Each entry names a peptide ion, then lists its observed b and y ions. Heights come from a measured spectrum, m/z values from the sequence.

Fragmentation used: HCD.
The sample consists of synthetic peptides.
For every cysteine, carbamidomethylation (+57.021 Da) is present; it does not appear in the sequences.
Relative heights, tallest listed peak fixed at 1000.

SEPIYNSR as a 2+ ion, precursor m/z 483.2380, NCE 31
375.201 : 1000 y6^2; 539.257 : 937 y4; 749.394 : 929 y6; 652.341 : 371 y5;
217.082 : 221 b2; 376.194 : 97 y3; 175.119 : 45 y1; 262.151 : 36 y2;
314.135 : 19 b3; 326.674 : 4 y5^2

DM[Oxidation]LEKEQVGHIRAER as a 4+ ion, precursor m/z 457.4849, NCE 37
419.736 : 1000 y7^2; 597.821 : 713 y10^2; 469.270 : 585 y8^2; 533.299 : 470 y9^2;
175.119 : 466 y1; 661.868 : 279 y11^2; 263.070 : 199 b2; 441.581 : 183 y11^3;
726.389 : 141 y12^2; 322.696 : 113 y5^2; 522.290 : 83 y13^3; 375.199 : 73 y3;
391.225 : 63 y6^2; 484.595 : 62 y12^3; 266.154 : 51 y4^2; 304.162 : 45 y2;
376.154 : 32 b3; 280.160 : 28 y7^3; 261.152 : 26 y6^3

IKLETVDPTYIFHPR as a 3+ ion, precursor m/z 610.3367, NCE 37
556.299 : 1000 y4; 1030.547 : 779 y8; 669.383 : 720 y5; 832.446 : 684 y6;
272.172 : 644 y2; 409.231 : 429 y3; 933.494 : 252 y7; 799.456 : 250 b7;
242.186 : 228 b2; 1145.574 : 199 y9; 175.119 : 181 y1; 515.777 : 168 y8^2;
355.270 : 111 b3; 205.119 : 73 y3^2; 997.556 : 67 b9; 278.653 : 64 y4^2;
684.429 : 60 b6; 400.232 : 49 b7^2; 416.727 : 47 y6^2; 484.313 : 44 b4;
1345.690 : 42 y11; 585.361 : 40 b5; 1160.620 : 40 b10; 335.195 : 36 y5^2;
1244.642 : 33 y10; 573.291 : 32 y9^2; 858.459 : 20 y14^2

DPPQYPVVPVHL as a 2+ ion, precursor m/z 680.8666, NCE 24
760.472 : 1000 y7; 574.827 : 896 y10^2; 465.282 : 701 y4; 601.262 : 641 b5;
1148.646 : 423 y10; 623.353 : 414 y11^2; 438.198 : 345 b4; 923.535 : 323 y8;
896.451 : 315 b8; 213.087 : 298 b2; 269.161 : 187 y2; 615.319 : 135 b11^2;
310.140 : 91 b3; 564.350 : 83 y5; 1051.594 : 59 y9; 1092.572 : 49 b10;
797.383 : 32 b7; 132.102 : 14 y1; 698.314 : 13 b6; 368.229 : 11 y3;
526.300 : 10 y9^2; 380.739 : 6 y7^2; 462.271 : 6 y8^2

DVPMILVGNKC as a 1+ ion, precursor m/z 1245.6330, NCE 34
556.280 : 1000 b5; 443.196 : 772 b4; 478.208 : 738 y4; 669.364 : 675 b6;
577.276 : 634 y5; 312.155 : 518 b3; 307.143 : 401 y2; 690.360 : 396 y6;
1031.538 : 381 y9; 421.186 : 200 y3; 179.048 : 163 y1; 803.444 : 161 y7;
768.432 : 127 b7; 215.103 : 89 b2; 825.454 : 45 b8; 1130.606 : 35 y10

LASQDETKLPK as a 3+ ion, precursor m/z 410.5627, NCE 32
244.166 : 1000 y2; 830.462 : 458 y7; 523.280 : 376 y9^2; 147.113 : 370 y1;
185.128 : 266 b2; 558.798 : 233 y10^2; 357.250 : 210 y3; 586.392 : 157 y5;
715.435 : 113 y6; 479.764 : 98 y8^2; 873.431 : 96 b8; 958.520 : 80 y8